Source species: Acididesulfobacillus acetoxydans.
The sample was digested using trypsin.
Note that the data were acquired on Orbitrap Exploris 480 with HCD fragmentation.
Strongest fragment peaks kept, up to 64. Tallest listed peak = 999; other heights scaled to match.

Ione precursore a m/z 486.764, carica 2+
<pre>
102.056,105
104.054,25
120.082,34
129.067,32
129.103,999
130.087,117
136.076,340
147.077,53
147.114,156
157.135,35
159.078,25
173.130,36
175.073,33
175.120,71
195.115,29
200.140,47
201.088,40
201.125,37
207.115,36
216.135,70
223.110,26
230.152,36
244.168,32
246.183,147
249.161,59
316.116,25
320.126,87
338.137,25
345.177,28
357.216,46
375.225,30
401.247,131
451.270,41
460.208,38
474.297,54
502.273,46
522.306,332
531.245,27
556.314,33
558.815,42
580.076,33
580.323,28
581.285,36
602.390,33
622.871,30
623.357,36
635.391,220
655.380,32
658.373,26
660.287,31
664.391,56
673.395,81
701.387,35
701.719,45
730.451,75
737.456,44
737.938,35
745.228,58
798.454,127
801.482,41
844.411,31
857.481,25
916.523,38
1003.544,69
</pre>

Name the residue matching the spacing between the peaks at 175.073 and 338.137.
The spacing comes out at 163.064. That corresponds to tyrosine (Y), residue mass 163.063.

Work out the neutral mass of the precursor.
It is 971.513 Da, since (m/z − 1.00728) × 2 gives that value.

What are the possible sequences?
SSYIALYR 0.99

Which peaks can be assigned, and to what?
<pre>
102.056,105 n/a
104.054,25 n/a
120.082,34 n/a
129.067,32 n/a
129.103,999 n/a
130.087,117 n/a
136.076,340 imm. Y
147.077,53 a2
147.114,156 n/a
157.135,35 n/a
159.078,25 n/a
173.130,36 n/a
175.073,33 b2
175.120,71 y1
195.115,29 n/a
200.140,47 n/a
201.088,40 n/a
201.125,37 n/a
207.115,36 n/a
216.135,70 n/a
223.110,26 n/a
230.152,36 n/a
244.168,32 n/a
246.183,147 n/a
249.161,59 n/a
316.116,25 n/a
320.126,87 b3-H2O
338.137,25 b3
345.177,28 n/a
357.216,46 n/a
375.225,30 n/a
401.247,131 n/a
451.270,41 y3
460.208,38 n/a
474.297,54 n/a
502.273,46 n/a
522.306,332 y4
531.245,27 n/a
556.314,33 n/a
558.815,42 n/a
580.076,33 n/a
580.323,28 n/a
581.285,36 n/a
602.390,33 n/a
622.871,30 n/a
623.357,36 n/a
635.391,220 y5
655.380,32 n/a
658.373,26 n/a
660.287,31 n/a
664.391,56 n/a
673.395,81 n/a
701.387,35 n/a
701.719,45 n/a
730.451,75 n/a
737.456,44 n/a
737.938,35 n/a
745.228,58 n/a
798.454,127 y6
801.482,41 n/a
844.411,31 n/a
857.481,25 n/a
916.523,38 n/a
1003.544,69 n/a
</pre>

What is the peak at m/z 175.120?
m/z 175.120 is due to y1, that is, the last residue (R), charge 1+.